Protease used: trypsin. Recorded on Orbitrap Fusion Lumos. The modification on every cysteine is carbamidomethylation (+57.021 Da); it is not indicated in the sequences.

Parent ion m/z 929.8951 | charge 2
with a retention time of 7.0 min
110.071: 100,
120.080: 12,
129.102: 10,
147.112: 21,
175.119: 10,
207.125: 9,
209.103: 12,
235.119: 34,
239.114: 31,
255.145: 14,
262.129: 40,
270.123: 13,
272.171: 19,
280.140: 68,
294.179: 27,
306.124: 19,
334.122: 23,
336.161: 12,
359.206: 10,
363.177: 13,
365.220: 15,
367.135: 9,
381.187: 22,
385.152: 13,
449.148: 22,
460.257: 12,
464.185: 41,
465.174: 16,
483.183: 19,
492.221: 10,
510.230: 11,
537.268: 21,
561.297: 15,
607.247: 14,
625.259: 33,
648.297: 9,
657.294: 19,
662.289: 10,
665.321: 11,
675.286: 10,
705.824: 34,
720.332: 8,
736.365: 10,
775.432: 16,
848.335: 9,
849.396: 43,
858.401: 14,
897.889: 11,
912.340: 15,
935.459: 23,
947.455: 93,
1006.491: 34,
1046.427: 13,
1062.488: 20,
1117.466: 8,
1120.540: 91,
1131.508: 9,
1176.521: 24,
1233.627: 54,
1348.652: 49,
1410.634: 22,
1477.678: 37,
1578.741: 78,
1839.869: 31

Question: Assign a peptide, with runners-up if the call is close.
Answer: M[Oxidation]WDPHNDPNAQGDAFK
How sure: 0.99

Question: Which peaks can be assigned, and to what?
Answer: y1 (147.112), y2 (294.179), y3 (365.220), y5 (537.268), y6 (665.321), y7 (736.365), y9 (947.455), y10 (1062.488), y11 (1176.521), y12(2+) (657.294), y13 (1410.634), y13(2+) (705.824), b2 (334.122), b3 (449.148), b7 (912.340), y1-18 (129.102), y6-17 (648.297), b2-64 (270.123), b3-64 (385.152), b15-17(2+) (848.335), a2 (306.124), precursor-64(2+) (897.889), HND internal (367.135), DPHN internal (464.185), PHNDPN internal (675.286), immonium H (110.071), immonium F (120.080)

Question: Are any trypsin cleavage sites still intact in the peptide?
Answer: No.

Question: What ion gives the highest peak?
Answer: The signal at m/z 110.071 corresponds to immonium H, namely the immonium ion of histidine.